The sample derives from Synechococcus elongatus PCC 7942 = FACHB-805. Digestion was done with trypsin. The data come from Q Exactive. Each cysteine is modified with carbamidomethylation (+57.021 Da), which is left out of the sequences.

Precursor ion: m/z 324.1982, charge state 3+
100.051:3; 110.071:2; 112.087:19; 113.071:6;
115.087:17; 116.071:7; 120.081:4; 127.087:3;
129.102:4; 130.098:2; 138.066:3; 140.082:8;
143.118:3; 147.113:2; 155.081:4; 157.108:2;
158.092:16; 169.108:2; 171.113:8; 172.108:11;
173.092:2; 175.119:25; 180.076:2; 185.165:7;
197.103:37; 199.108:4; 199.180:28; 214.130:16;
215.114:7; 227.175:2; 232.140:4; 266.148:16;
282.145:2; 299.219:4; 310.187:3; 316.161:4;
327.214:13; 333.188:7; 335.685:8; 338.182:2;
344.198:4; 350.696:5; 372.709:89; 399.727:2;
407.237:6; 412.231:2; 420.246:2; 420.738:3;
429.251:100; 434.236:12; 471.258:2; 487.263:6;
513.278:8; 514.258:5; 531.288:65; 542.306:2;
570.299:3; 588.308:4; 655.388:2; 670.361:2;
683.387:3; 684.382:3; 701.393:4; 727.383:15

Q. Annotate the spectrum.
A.
- 429.251: y8 2+
- 372.709: y7 2+
- 531.288: y5
- 199.180: a2
- 175.119: y1
- 112.087: immonium R-NH3
- 158.092: y1-NH3
- 266.148: y5 2+
- 214.130: y2-H2O
- 727.383: y7-NH3
- 327.214: int. LGR
- 434.236: y4
- 171.113: int. LG
- 335.685: y6-NH3 2+
- 513.278: y5-H2O
- 215.114: y2-NH3
- 333.188: y3
- 514.258: y5-NH3
- 316.161: y3-NH3
- 232.140: y2
- 199.108: int. PT
- 344.198: y6 2+
- 420.738: y8-NH3 2+
- 143.118: int. LG-CO
- 670.361: y6-NH3
- 412.231: int. GRPT
- 420.246: y8-H2O 2+
- 227.175: b2
- 157.108: y1-H2O

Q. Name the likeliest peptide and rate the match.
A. LLGRPTTGR (99%)

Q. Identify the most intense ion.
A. The peak at m/z 429.251 belongs to y8 2+, i.e. the last 8 residues (LGRPTTGR), charge 2+.

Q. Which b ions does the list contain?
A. b2.

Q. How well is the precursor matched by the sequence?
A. m/z calculated: 324.1979. Resulting error: +0.8 ppm.

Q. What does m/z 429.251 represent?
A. The ion observed at m/z 429.251 is y8 2+. It represents the last 8 residues (LGRPTTGR), charge 2+.